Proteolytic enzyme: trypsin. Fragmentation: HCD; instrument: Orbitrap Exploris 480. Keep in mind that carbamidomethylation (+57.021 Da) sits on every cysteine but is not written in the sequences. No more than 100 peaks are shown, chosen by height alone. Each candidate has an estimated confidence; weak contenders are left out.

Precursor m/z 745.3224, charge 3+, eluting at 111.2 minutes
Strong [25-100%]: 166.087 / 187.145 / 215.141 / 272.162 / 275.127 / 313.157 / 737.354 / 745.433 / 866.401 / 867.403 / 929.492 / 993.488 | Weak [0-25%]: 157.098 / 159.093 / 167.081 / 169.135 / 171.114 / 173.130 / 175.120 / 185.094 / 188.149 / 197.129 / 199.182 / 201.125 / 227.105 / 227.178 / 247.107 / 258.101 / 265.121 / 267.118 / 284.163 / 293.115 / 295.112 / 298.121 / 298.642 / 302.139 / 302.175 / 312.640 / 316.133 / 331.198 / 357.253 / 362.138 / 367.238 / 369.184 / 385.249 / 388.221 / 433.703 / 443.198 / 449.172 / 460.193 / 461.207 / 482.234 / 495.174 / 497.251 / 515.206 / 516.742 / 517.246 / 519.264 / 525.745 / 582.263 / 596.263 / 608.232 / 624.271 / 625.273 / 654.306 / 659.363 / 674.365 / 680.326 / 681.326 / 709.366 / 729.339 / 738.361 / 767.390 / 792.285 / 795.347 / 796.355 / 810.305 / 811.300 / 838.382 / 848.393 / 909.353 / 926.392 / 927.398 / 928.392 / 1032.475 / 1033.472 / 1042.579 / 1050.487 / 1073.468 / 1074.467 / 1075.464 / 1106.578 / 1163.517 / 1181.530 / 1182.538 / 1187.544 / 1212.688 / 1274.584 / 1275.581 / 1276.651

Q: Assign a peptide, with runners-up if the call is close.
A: HHWYLEPSMYESDVM(+15.99)FF, 0.99

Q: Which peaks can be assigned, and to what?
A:
159.093  imm. W
166.087  y1
275.127  b2
302.139  int. SDV
312.640  b4^2
313.157  y2
316.133  int. PSM
362.138  int. DVM(+15.99)
369.184  b5^2
433.703  b6^2
443.198  b3-18
449.172  int. SDVM(+15.99)
460.193  y3
461.207  b3
482.234  b7^2
495.174  int. YESD
516.742  b8-18^2
517.246  b8-18^2 iso1
525.745  b8^2
582.263  b9-18^2
624.271  b4
625.273  b4 iso1
709.366  a5
737.354  b5
738.361  b5 iso1
848.393  b6-18
866.401  b6
867.403  b6 iso1
1032.475  b8-18
1033.472  b8-18 iso1
1050.487  b8
1163.517  b9-18
1181.530  b9
1182.538  b9 iso1

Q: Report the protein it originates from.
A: Low molecular mass lipoprotein PBMHP-6 (P09334), residues 195 to 211 (shared; other genes: 1).

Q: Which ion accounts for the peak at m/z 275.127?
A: The peak at m/z 275.127 is b2: the first 2 residues (HH), charge 1+.

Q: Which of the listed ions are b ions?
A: b2, b3, b4, b5, b6, b7, b8 and b9.

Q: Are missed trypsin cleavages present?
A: The peptide contains none.